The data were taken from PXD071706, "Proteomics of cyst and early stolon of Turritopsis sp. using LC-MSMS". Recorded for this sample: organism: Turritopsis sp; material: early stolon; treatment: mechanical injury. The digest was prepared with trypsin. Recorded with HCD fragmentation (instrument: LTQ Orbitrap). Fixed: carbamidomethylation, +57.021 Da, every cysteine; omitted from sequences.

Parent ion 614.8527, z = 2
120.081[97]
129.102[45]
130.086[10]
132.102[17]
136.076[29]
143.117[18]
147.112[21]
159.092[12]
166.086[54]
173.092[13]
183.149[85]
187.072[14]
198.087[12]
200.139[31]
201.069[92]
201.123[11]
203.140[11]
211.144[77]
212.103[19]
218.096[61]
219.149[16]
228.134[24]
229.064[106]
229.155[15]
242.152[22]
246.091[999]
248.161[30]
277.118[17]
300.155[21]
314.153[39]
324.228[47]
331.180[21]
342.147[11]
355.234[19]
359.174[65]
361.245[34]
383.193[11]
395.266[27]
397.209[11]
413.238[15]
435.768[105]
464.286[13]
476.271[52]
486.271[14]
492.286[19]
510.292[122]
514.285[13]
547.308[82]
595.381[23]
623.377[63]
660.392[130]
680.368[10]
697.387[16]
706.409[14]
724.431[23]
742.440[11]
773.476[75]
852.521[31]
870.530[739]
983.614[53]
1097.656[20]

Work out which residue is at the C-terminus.
K (lysine).

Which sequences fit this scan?
MNIPLIDATLK
Probability: 0.98

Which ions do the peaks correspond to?
ion	m/z
y1-H2O	129.102
y1-NH3	130.086
y1	147.112
internal AT	173.092
internal IP-CO	183.149
internal DA	187.072
internal NI-CO	200.139
internal IP	211.144
a2	218.096
internal NI	228.134
b2-NH3	229.064
b2	246.091
internal IDA	300.155
internal IPL	324.228
a3	331.180
b3-NH3	342.147
b3	359.174
y3	361.245
internal LIDA	413.238
y8++	435.768
internal PLIDA	510.292
y5	547.308
y6	660.392
y7	773.476
y8-H2O	852.521
y8	870.530
y9	983.614
y10	1097.656

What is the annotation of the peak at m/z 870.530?
Peak at m/z 870.530, assigned y8: the last 8 residues (PLIDATLK), charge 1+.

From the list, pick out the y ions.
y1, y3, y5, y6, y7, y8, y9 and y10.